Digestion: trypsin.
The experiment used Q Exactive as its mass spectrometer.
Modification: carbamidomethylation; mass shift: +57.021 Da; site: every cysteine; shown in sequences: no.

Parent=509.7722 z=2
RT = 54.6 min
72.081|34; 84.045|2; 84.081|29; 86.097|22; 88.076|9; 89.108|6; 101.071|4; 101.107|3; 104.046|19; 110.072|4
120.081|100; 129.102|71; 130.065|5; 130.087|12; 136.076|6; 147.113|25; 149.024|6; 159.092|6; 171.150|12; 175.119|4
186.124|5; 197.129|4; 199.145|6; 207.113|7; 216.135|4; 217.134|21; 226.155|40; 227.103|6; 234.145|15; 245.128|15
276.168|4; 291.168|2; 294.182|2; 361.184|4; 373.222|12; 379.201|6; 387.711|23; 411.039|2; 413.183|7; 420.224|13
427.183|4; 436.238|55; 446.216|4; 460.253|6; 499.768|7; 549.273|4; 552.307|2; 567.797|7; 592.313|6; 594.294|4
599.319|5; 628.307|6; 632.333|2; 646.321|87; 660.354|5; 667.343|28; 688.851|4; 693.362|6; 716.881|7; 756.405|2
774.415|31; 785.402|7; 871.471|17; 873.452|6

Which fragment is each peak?
147.11 -> y1 +K, 234.15 -> y2 +S, 420.22 -> y3 +W, 549.27 -> y4 +E, 646.32 -> y5 +P, 774.42 -> y6 +K, 387.71 -> y6 2+, 871.47 -> y7 +P, 436.24 -> y7 2+, 245.13 -> b2 +FP, 373.22 -> b3 +K, 599.32 -> b5 +PE, 785.40 -> b6 +W, 129.10 -> y1-H2O, 130.09 -> y1-NH3, 216.14 -> y2-H2O, 628.31 -> y5-H2O, 756.41 -> y6-H2O, 379.20 -> y6-NH3 2+, 217.13 -> a2, 226.16 -> internal-PK, 227.10 -> internal-PE, 413.18 -> internal-PEW, 84.05 -> immonium E-H2O, 84.08 -> immonium K-NH3, 101.11 -> immonium K, 120.08 -> immonium F, 159.09 -> immonium W

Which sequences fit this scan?
* FPKPEWSK [firm, 99%]